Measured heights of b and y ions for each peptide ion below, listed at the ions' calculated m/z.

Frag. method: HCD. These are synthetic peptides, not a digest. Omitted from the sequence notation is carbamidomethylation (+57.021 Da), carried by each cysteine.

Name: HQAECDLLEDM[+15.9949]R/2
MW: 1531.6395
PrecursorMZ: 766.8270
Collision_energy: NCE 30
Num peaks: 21
175.119 6 y(1)
266.125 100 b(2)
322.154 62 y(2)
337.162 14 b(3)
437.181 10 y(3)
466.204 15 b(4)
566.224 13 y(4)
626.235 2 b(5)
679.308 10 y(5)
698.298 9 y(11)++
741.262 14 b(6)
792.392 16 y(6)
854.346 8 b(7)
907.419 10 y(7)
967.430 7 b(8)
1067.450 13 y(8)
1096.473 8 b(9)
1196.492 19 y(9)
1211.500 35 b(10)
1267.529 60 y(10)
1395.588 15 y(11)

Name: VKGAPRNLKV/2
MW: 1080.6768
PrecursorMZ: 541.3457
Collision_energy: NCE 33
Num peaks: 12
228.171 7 b(2)
246.181 5 y(2)
356.229 2 b(4)
427.764 2 y(8)++
482.806 15 b(9)++
491.811 39 y(9)++
609.383 8 b(6)
726.462 26 y(6)
797.499 5 y(7)
836.510 7 b(8)
854.521 100 y(8)
982.616 6 y(9)

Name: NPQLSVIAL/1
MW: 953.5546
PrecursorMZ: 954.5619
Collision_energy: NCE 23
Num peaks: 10
212.103 1 b(2)
340.162 13 b(3)
453.246 39 b(4)
540.278 22 b(5)
615.408 2 y(6)
639.346 47 b(6)
743.466 4 y(7)
752.430 100 b(7)
823.467 58 b(8)
840.519 8 y(8)

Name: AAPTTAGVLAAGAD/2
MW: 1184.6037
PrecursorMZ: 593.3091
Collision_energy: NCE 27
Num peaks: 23
134.045 65 y(1)
143.081 18 b(2)
205.082 77 y(2)
240.134 5 b(3)
262.103 60 y(3)
333.140 82 y(4)
341.182 8 b(4)
404.178 49 y(5)
442.230 8 b(5)
513.267 28 b(6)
517.262 100 y(6)
570.288 17 b(7)
616.330 4 y(7)
669.357 46 b(8)
673.352 11 y(8)
744.389 9 y(9)
782.441 40 b(9)
845.436 3 y(10)
853.478 32 b(10)
924.515 17 b(11)
981.536 25 b(12)
1043.537 4 y(12)
1052.573 3 b(13)

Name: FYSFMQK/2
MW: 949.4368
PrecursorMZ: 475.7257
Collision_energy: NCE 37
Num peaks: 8
147.113 37 y(1)
275.171 59 y(2)
311.139 20 b(2)
398.171 27 b(3)
406.212 81 y(3)
553.280 29 y(4)
640.312 100 y(5)
803.376 27 y(6)

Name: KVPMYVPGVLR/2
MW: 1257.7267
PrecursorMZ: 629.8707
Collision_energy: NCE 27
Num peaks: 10
175.119 1 y(1)
228.171 12 b(2)
516.289 100 y(9)++
541.346 21 y(5)
565.823 8 y(10)++
640.414 7 y(6)
803.477 18 y(7)
934.518 6 y(8)
1031.571 56 y(9)
1130.639 2 y(10)

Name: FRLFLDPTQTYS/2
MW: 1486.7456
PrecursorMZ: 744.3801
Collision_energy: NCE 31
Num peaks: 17
269.113 26 y(2)
304.177 5 b(2)
370.161 4 y(3)
396.724 2 b(6)++
417.261 3 b(3)
445.250 3 b(7)++
495.774 6 b(8)++
559.803 7 b(9)++
564.329 6 b(4)
610.327 23 b(10)++
677.413 29 b(5)
696.320 6 y(6)
792.440 100 b(6)
889.493 4 b(7)
990.541 26 b(8)
1118.599 25 b(9)
1219.647 27 b(10)

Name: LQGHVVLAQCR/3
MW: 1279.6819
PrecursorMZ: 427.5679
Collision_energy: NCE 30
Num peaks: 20
168.078 3 y(2)++
175.119 10 y(1)
218.619 3 b(4)++
242.150 5 b(2)
267.626 2 y(4)++
268.153 6 b(5)++
317.687 3 b(6)++
324.168 2 y(5)++
335.150 17 y(2)
436.230 31 b(4)
463.208 42 y(3)
491.766 16 y(8)++
520.277 8 y(9)++
534.245 91 y(4)
584.306 8 y(10)++
634.367 27 b(6)
647.329 100 y(5)
746.398 74 y(6)
845.466 37 y(7)
982.525 4 y(8)

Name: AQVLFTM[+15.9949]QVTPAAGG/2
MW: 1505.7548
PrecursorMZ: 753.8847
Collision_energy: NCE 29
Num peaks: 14
133.061 12 y(2)
200.103 40 b(2)
204.098 15 y(3)
275.135 4 y(4)
299.171 37 b(3)
372.188 100 y(5)
412.255 11 b(4)
473.235 27 y(6)
559.324 14 b(5)
660.372 6 b(6)
807.407 6 b(7)
935.466 10 b(8)
1034.534 19 b(9)
1135.582 16 b(10)

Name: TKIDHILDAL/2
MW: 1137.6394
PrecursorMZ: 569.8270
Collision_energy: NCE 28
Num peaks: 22
132.102 31 y(1)
203.139 37 y(2)
230.150 28 b(2)
298.164 2 b(5)++
318.166 12 y(3)
343.234 9 b(3)
354.706 8 b(6)++
411.248 14 b(7)++
431.250 8 y(4)
458.261 8 b(4)
468.761 92 b(8)++
504.280 100 b(9)++
519.303 8 y(9)++
544.334 4 y(5)
595.320 27 b(5)
681.393 9 y(6)
708.404 42 b(6)
796.420 10 y(7)
821.488 36 b(7)
909.504 36 y(8)
936.515 35 b(8)
1007.552 36 b(9)

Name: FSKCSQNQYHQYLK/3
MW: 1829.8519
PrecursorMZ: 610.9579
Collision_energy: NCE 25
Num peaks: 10
147.113 2 y(1)
611.304 100 y(9)++
654.820 1 y(10)++
688.378 1 y(5)
734.836 3 y(11)++
786.338 2 b(12)++
798.883 3 y(12)++
842.399 2 y(13)++
842.880 3 b(13)++
851.441 2 y(6)

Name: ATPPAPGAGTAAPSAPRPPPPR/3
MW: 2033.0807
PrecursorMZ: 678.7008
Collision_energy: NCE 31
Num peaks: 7
563.330 5 y(5)
686.378 16 y(14)++
750.408 11 y(16)++
798.934 100 y(17)++
834.452 16 y(18)++
882.979 42 y(19)++
931.505 16 y(20)++

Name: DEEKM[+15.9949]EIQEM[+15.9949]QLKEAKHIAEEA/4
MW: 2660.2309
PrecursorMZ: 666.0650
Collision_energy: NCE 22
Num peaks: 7
245.077 33 b(2)
778.292 33 b(6)
806.394 67 y(20)+++
815.054 67 b(20)+++
821.909 33 y(14)++
858.068 100 b(21)+++
885.938 67 y(15)++